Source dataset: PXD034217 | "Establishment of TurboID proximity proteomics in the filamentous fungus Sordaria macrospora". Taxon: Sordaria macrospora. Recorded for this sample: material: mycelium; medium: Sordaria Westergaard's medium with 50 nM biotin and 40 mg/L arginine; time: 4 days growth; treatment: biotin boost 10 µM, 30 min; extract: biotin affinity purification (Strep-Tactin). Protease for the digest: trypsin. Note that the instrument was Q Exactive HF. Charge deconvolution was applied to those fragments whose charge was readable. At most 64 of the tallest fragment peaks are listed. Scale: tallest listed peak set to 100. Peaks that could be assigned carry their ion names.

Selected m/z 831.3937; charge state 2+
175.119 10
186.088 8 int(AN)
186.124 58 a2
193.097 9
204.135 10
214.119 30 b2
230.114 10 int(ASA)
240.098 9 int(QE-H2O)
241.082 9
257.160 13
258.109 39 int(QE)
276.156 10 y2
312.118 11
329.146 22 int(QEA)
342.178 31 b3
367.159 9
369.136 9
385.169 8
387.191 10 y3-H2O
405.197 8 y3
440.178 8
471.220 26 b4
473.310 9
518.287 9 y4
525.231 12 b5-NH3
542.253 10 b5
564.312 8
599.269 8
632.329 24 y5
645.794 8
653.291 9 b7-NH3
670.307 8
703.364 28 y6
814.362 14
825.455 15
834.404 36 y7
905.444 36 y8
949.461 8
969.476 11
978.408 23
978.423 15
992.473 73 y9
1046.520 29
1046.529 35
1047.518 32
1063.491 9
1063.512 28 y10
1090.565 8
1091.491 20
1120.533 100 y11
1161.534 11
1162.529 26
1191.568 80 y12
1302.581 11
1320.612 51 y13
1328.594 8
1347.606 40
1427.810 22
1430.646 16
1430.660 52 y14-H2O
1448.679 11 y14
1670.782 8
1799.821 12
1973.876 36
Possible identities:
1. NVQEAGASAMANLEEK, almost certain, 99%
Modifications: none
Formula: C67H112N20O27S
Matched intensity: 60%
Bonds covered: 13 of 15
Taxon: Sordaria macrospora